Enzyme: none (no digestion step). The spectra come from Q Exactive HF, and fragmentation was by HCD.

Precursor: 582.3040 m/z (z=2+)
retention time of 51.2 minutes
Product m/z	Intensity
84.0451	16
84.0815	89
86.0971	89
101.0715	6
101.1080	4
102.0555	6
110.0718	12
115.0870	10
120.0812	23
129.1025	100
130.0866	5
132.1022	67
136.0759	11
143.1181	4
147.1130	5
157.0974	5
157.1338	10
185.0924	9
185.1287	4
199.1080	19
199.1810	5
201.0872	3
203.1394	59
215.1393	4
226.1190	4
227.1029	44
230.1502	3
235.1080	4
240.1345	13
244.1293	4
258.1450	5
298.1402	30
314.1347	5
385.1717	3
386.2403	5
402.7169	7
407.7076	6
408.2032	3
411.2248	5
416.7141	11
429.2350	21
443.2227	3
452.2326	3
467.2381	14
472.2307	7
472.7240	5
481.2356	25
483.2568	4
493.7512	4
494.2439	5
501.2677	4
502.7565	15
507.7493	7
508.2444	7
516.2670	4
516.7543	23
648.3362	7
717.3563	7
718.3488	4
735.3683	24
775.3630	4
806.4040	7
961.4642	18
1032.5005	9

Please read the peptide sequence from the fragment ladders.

At charge 2+, a precursor m/z of 582.3040 gives a neutral mass of 1162.593 Da.

y fragments, read from the C-terminus, starting with one water and one proton (19.018):
y1 132.1022: +113.0844 = L/I
y2 203.1394: +71.0372 = A
y4 429.2350: +226.0956 = possibly E + P
y5 516.2670: +87.0320 = S
Beyond the last y ion, up to the whole peptide (MH+): 647.33 = residues not identified by this step

b ions, from the N-terminus, starting at a proton (1.007):
b2 258.1450: +257.1377 = possibly E + K, or R + T
b3 386.2403: +128.0953 = K
b4 501.2677: +115.0274 = D
b5 648.3362: +147.0685 = F
b6 735.3683: +87.0321 = S
b8 961.4642: +226.0959 = possibly E + P
b9 1032.5005: +71.0363 = A
Last b -> MH+ - H2O (whole peptide): 113.09 = L/I

What the steps support is [gap 257.1377]KDFS[gap 226.0959]AL; they leave the rest open. L = Leu or Ile.

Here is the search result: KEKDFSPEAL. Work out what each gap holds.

- KE: calculated 257.138, observed 257.1377
- PE: calculated 226.095, observed 226.0959
Whole peptide: calculated 1162.587 Da, measured 1162.593.

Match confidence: 0.99
Peak annotations:
84.0451	imm E-18
84.0815	imm K-17
86.0971	imm L/I
101.1080	a1
102.0555	imm E
120.0812	imm F
132.1022	y1
157.0974	SP-28 internal
185.0924	SP internal
185.1287	y2-18
199.1080	PE-28 internal
201.0872	EA internal
203.1394	y2
227.1029	PE internal
230.1502	a2
235.1080	FS internal
240.1345	b2-18
244.1293	KD internal
258.1450	b2
298.1402	PEA internal
314.1347	SPE internal
385.1717	SPEA internal
386.2403	b3
407.7076	b7-18(2+)
408.2032	b7-17(2+)
411.2248	y4-18
416.7141	b7(2+)
429.2350	y4
472.2307	b8-18(2+)
472.7240	b8-17(2+)
481.2356	b8(2+)
483.2568	b4-18
501.2677	b4
507.7493	b9-18(2+)
508.2444	b9-17(2+)
516.2670	y5
516.7543	b9(2+)
648.3362	b5
717.3563	b6-18
718.3488	b6-17
735.3683	b6
961.4642	b8
1032.5005	b9